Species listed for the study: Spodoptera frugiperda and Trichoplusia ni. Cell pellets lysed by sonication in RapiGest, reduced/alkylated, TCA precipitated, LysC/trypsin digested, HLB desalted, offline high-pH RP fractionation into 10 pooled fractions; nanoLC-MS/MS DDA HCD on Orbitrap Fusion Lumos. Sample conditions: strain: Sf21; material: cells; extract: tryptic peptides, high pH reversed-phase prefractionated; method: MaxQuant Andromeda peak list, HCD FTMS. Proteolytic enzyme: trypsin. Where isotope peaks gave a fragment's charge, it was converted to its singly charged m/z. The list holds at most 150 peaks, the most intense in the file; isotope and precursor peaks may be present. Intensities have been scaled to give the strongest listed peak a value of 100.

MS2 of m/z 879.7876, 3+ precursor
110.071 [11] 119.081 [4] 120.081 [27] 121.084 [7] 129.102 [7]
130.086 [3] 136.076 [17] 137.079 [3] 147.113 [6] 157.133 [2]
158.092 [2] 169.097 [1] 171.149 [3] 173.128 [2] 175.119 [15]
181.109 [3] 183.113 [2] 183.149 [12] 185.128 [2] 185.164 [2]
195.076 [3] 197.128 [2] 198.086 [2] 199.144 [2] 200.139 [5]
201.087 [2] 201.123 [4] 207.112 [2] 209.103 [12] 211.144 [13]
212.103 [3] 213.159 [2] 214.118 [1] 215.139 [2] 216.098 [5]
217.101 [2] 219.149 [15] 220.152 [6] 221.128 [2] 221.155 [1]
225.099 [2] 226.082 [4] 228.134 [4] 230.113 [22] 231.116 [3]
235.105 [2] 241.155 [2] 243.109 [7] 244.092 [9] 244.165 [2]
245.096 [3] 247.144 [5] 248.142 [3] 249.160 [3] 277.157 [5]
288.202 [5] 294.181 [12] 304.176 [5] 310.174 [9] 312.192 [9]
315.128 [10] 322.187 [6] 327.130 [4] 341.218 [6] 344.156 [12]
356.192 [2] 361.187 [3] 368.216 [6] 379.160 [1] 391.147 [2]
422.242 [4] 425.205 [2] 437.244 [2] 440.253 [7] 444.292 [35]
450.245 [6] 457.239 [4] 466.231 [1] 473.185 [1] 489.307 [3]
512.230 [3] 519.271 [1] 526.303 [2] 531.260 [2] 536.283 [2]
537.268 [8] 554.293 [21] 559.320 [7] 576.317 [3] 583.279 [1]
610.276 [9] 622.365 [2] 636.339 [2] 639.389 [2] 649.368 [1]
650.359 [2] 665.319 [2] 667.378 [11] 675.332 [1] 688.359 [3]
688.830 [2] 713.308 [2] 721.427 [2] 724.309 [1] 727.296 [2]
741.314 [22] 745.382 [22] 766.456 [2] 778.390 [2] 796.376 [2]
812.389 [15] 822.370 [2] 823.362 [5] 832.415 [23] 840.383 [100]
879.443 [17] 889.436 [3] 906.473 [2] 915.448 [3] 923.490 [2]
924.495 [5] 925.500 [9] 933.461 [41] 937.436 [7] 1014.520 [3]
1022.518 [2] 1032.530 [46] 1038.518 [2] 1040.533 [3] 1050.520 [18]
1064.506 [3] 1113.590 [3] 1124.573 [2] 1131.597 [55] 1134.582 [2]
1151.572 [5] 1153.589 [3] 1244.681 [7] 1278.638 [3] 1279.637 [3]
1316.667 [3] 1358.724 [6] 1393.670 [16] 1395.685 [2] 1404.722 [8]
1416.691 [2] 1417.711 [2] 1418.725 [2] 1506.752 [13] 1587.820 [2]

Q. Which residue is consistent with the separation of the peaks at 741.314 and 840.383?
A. A gap of 99.069 fits valine (V), residue mass 99.068.

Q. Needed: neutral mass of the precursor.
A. 2636.341 Da, from (m/z − 1.00728) × 3.

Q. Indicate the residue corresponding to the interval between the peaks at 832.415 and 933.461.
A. The gap is 101.046, which matches threonine (T), residue mass 101.048.

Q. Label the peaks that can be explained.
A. 175.119 y1, 288.202 y2, 444.292 y4, 559.320 y5, 688.359 y6, 745.382 y7, 832.415 y8, 933.461 y9, 1032.530 y10, 1131.597 y11, 1244.681 y12, 1358.724 y13, 1587.820 y15, 209.103 b2, 322.187 b3, 450.245 b4, 610.276 b5, 741.314 b6, 840.383 b7, 937.436 b8, 1050.520 b9, 1151.572 b10, 1393.670 b12, 1506.752 b13, 158.092 y1-NH3, 915.448 y9-H2O, 1014.520 y10-H2O, 1113.590 y11-H2O, 304.176 b3-H2O, 822.370 b7-H2O, 823.362 b7-NH3, 688.830 b12-NH3 2+, 181.109 a2, 812.389 a7, 1022.518 a9, 157.133 int AI-CO, 171.149 int VV-CO, 173.128 int VT-CO, 183.113 int VT-H2O, 183.149 int PI-CO, 185.128 int AI, 185.164 int IV-CO, 197.128 int VP, 199.144 int VV, 200.139 int NI-CO, 201.123 int VT, 211.144 int PI, 212.103 int TQ-H2O, 213.159 int IV, 215.139 int IT, 228.134 int NI, 230.113 int TQ, 231.116 int MV, 243.109 int QN, 294.181 int PIT-H2O, 312.192 int PIT, 344.156 int TQN, 356.192 int QNI, 391.147 int C(+57.02)MV, 440.253 int PITQ, 457.239 int ITQN, 554.293 int PITQN, 667.378 int PITQNI, 110.071 imm H

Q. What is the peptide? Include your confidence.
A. HAIQC(+57.02)MVPITQNIVVTSGEDGVLR (99%)

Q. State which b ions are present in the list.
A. b2, b3, b4, b5, b6, b7, b8, b9, b10, b12 and b13.